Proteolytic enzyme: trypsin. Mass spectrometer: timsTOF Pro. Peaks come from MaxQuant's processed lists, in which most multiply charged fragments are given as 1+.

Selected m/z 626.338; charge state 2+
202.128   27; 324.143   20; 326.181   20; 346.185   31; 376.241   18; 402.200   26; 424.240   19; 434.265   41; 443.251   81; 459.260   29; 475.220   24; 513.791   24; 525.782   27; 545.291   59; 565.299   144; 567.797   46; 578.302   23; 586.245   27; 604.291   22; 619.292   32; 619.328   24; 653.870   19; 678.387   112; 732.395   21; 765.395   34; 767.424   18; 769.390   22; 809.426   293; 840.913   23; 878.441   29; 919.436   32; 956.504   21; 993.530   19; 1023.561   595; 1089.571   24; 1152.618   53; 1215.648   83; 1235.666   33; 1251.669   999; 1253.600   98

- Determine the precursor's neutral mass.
  M = (m/z − 1.00728) × 2 = 1250.661 Da.

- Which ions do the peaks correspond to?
  m/z 1251.669: prec
m/z 1023.561: y8
m/z 809.426: y7
m/z 565.299: y5
m/z 678.387: y6
m/z 443.251: b3
m/z 1152.618: y9
m/z 567.797: y9-H2O(2+)
m/z 434.265: y4

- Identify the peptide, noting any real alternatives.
  VEK(+86.04)MLMSSIK
Estimated probability: 0.90

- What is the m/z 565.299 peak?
  That peak, m/z 565.299, is y5: the last 5 residues (MSSIK), charge 1+.

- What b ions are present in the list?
  b3.

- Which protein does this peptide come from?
  Inositol monophosphatase 1 (Impa1, O55023), residues 50 to 59.